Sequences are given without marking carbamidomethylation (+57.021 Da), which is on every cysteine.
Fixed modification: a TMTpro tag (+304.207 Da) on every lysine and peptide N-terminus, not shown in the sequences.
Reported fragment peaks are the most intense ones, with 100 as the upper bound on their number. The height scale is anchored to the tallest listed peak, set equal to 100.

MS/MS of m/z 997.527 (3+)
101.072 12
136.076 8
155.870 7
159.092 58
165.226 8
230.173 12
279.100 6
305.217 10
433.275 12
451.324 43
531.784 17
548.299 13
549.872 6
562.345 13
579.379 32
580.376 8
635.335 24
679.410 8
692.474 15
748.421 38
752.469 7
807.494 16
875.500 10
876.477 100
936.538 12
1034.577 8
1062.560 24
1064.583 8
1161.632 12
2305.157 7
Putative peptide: QDSIQWVYDSLESAQEDIQK (probable)
Chemical formula: C119[13C]14H206N28[15N]4O45
Calculated monoisotopic mass: 2989.5166 Da
Matched intensity: 82%
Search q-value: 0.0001
Measured neutral mass: 2989.559 Da
Order not fixed by the main ion series: Y8-A14
Annotated peaks:
876.477,b5
159.092,immonium W
451.324,y1
748.421,b4
579.379,y2
635.335,b3
1062.560,b6
807.494,y4
692.474,y3
562.345,y2-NH3
548.299,b2
1161.632,b7
433.275,b1
936.538,y5
101.072,immonium Q
305.217,whole tag
1064.583,y6
136.076,immonium Y
279.100,internal YD

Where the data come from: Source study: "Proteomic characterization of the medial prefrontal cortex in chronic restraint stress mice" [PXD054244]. The sample analysed here came from Mus musculus. Sample conditions: material: medial prefrontal cortex. The protease here was trypsin. Run on Orbitrap Fusion Lumos.